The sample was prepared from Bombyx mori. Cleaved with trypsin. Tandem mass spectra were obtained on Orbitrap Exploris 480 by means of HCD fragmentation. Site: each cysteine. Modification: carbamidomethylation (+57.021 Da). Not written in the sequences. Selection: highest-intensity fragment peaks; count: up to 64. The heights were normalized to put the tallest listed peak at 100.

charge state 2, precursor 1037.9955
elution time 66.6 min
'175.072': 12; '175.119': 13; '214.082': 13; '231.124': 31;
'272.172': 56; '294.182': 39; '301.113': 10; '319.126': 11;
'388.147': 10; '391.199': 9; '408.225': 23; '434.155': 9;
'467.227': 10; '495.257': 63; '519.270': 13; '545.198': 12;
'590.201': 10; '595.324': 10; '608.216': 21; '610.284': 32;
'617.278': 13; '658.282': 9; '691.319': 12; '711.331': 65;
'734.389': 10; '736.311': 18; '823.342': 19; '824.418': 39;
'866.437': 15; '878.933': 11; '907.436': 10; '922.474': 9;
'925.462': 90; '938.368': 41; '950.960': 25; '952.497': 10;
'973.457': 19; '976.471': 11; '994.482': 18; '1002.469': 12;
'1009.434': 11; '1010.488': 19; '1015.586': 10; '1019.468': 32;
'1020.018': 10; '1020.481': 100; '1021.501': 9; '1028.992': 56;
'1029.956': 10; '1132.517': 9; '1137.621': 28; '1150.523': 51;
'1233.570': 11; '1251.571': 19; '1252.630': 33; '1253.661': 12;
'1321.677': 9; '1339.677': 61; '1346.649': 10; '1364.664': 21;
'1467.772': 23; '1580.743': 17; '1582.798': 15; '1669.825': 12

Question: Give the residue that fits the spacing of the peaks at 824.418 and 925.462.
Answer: The step is 101.044; threonine (T) has residue mass 101.048 and matches it.

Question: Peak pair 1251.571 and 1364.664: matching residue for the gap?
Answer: Delta = 113.093; match: leucine or isoleucine (L/I) (residue mass 113.084).

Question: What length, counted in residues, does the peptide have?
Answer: 20 residues long.

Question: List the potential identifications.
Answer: SSGSSSDKSDVITLTDSNFK - 99%

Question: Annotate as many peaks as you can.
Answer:
* 294.182 = y2
* 408.225 = y3
* 495.257 = y4
* 610.284 = y5
* 711.331 = y6
* 824.418 = y7
* 925.462 = y8
* 1137.621 = y10
* 1339.677 = y12
* 1467.772 = y13
* 734.389 = y13++
* 1582.798 = y14
* 1669.825 = y15
* 878.933 = y16++
* 950.960 = y18++
* 994.482 = y19++
* 175.072 = b2
* 319.126 = b4
* 608.216 = b7
* 736.311 = b8
* 823.342 = b9
* 938.368 = b10
* 1150.523 = b12
* 1251.571 = b13
* 1364.664 = b14
* 1580.743 = b16
* 391.199 = y3-NH3
* 1321.677 = y12-H2O
* 214.082 = b3-H2O
* 301.113 = b4-H2O
* 388.147 = b5-H2O
* 590.201 = b7-H2O
* 1132.517 = b12-H2O
* 1233.570 = b13-H2O
* 617.278 = b13-H2O++
* 1346.649 = b14-H2O
* 1028.992 = p-H2O++

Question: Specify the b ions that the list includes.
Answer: b2, b4, b7, b8, b9, b10, b12, b13, b14 and b16.

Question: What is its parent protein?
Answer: protein disulfide-isomerase (A0A8R1WL22), residues 140 to 159.